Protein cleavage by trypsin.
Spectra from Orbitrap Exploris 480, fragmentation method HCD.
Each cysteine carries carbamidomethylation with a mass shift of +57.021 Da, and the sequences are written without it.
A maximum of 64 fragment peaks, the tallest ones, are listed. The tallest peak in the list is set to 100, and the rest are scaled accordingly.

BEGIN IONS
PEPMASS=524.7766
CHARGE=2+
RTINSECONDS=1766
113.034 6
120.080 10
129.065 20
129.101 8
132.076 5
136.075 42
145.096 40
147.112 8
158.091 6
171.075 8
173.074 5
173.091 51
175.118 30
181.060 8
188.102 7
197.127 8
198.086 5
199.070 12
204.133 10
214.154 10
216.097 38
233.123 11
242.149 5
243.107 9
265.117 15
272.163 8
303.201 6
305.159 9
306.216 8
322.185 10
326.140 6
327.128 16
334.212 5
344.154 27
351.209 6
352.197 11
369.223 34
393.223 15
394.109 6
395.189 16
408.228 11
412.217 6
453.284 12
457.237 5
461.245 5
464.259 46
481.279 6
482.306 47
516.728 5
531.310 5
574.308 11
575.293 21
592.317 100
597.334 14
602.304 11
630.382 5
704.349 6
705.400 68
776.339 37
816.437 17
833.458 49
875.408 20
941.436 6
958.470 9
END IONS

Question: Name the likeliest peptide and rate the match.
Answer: TNQIQAAFR
Confidence: high, 99%

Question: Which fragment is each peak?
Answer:
* 175.118 = y1
* 322.185 = y2
* 393.223 = y3
* 464.259 = y4
* 592.317 = y5
* 705.400 = y6
* 833.458 = y7
* 216.097 = b2
* 344.154 = b3
* 457.237 = b4
* 158.091 = y1-17
* 305.159 = y2-17
* 575.293 = y5-17
* 816.437 = y7-17
* 198.086 = b2-18
* 199.070 = b2-17
* 327.128 = b3-17
* 188.102 = a2
* 214.154 = internal QI-28
* 242.149 = internal QI
* 243.107 = internal NQ
* 120.080 = imm(F)

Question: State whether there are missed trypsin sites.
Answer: Zero missed sites.

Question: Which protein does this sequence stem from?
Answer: Small ribosomal subunit protein uS2 (RPSA, P08865), residues 109 to 117.

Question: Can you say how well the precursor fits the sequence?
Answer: Since the calculated m/z is 524.7803, the error works out to -7.1 ppm.